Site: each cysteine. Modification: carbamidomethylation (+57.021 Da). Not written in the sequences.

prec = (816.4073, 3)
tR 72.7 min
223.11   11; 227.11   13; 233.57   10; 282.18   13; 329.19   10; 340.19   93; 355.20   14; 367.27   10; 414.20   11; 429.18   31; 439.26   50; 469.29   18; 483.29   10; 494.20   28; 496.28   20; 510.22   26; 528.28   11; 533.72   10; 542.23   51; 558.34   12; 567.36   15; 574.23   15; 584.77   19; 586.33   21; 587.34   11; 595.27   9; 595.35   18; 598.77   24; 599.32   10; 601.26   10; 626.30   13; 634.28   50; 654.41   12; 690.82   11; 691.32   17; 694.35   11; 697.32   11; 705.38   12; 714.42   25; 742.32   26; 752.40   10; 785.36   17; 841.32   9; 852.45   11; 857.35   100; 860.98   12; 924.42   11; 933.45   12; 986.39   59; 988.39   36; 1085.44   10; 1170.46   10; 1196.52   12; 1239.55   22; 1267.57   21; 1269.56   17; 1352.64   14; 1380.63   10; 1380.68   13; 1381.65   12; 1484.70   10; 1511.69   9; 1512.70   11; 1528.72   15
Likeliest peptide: CPRCPADEPLAIMKPEIVFFG
Match probability: 0.99
Lower-ranked matches: none close
PTMs: only the fixed ones
Theoretical neutral mass: 2446.1847 Da
Mass error: +6.3 ppm
Share of listed intensity explained: 56%
Bond coverage: 12 of 20
Organism: Homo sapiens
Measured neutral mass: 2446.200 Da
Peptide ends: one end was not made by the enzyme
Assignments: 223.11: y2, 340.19: EPL internal, 414.20: b3, 429.18: b7^2+, 439.26: PEIV internal, 510.22: PADEP internal, 533.72: b9-NH3^2+, 542.23: b9^2+, 574.23: b4, 586.33: PEIVF internal, 598.77: b10^2+, 634.28: b11^2+, 654.41: PLAIMK internal, 690.82: b12^2+, 691.32: b12^2+ M+1, 742.32: b6, 857.35: b7, 924.42: b16-H2O^2+, 933.45: b16^2+, 986.39: b8, 1196.52: b10, 1267.57: b11, 1380.63: b12, 1511.69: b13, 1512.70: b13 M+1

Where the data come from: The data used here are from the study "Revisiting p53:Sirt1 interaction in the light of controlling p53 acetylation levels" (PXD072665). Taxon: Homo sapiens. Recombinant proteins cross-linked with DSBU (50-fold excess, 4 °C, 60 min) or incubated with NAD+; digested with trypsin/AspN or ArgC; nano-LC C18 120 min gradient; timsTOF Pro DDA-PASEF. Sample conditions: material: recombinant Sirt1; treatment: DSBU cross-linking; extract: AspN and trypsin digest. Cleavage enzyme: trypsin.